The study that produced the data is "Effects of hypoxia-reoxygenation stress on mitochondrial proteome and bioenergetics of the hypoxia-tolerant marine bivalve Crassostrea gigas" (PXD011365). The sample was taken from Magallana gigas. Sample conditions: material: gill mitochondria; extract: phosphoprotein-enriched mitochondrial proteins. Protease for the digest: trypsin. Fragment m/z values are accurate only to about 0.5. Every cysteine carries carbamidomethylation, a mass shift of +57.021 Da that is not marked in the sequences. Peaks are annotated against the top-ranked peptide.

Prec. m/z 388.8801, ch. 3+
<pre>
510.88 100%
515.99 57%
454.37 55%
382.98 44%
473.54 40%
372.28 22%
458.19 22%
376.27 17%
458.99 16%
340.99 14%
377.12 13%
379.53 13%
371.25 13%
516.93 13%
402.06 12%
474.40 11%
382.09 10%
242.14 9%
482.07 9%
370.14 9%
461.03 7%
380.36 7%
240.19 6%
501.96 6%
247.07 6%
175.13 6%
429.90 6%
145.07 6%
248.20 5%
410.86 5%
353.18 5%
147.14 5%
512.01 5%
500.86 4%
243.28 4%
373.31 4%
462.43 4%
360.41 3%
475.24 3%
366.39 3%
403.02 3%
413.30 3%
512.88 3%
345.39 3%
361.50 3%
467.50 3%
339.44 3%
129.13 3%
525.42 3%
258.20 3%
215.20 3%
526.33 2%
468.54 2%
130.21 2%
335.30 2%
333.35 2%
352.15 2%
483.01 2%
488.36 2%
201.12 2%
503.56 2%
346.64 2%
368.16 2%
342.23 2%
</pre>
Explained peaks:
145.07 → b2
147.14 → y1
258.20 → b3
340.99 → y9+++
370.14 → y10+++
382.98 → prec-H2O+++
454.37 → y8++
482.07 → y4
483.01 → y4 iso1
510.88 → y9++
Proposed peptide: GSLSKPLGYDK
P(correct): 95%
Elemental formula: C52H85N13O17
Precursor error: -0.1 ppm
Bond coverage: 5 of 10
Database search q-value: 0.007
Neutral mass: 1163.618 Da